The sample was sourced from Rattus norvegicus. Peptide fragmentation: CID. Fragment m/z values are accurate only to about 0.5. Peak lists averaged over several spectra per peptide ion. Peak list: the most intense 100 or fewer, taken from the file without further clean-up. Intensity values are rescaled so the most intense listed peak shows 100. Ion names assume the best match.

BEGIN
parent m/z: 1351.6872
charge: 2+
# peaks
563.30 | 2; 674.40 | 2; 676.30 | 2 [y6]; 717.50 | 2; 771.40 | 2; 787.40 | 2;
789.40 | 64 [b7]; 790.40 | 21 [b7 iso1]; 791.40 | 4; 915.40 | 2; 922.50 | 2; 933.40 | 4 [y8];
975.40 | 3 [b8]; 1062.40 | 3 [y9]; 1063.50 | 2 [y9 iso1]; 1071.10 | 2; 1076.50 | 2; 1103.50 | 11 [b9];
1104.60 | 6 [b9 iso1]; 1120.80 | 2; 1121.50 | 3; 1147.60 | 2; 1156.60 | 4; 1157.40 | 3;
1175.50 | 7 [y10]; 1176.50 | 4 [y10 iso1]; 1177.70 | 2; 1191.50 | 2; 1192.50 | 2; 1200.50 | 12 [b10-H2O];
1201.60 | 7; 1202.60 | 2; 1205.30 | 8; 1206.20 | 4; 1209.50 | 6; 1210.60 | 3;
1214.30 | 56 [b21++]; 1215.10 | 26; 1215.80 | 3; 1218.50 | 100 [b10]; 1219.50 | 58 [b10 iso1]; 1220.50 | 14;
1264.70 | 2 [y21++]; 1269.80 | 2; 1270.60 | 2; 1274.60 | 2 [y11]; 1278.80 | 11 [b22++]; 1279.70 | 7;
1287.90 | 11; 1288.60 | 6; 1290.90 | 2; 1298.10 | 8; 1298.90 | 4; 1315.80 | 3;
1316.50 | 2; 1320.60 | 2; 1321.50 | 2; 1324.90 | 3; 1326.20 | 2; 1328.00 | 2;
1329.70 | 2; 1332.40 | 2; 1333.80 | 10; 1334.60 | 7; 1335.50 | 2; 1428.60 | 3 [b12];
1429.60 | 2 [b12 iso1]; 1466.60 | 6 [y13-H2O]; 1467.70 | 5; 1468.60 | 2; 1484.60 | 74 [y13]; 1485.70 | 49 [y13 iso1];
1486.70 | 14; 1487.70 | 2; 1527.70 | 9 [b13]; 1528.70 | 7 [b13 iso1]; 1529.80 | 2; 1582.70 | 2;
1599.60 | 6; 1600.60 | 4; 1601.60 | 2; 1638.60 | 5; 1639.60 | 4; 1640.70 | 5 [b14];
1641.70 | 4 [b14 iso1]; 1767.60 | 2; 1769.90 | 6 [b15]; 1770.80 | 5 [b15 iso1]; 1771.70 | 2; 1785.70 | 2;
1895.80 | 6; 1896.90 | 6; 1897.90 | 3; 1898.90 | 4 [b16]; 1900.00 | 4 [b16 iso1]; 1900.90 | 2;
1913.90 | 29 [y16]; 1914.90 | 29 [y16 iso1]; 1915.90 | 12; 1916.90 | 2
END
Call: SSRPVFDWKDPLVLEEQLTADEK
How sure: 0.99
Calculated monoisotopic mass: 2701.3599 Da | Share of listed intensity explained: 69% | Bonds covered: 13 of 22 | Stretches of unproven order: R3-D7, P11-L12, L18-D21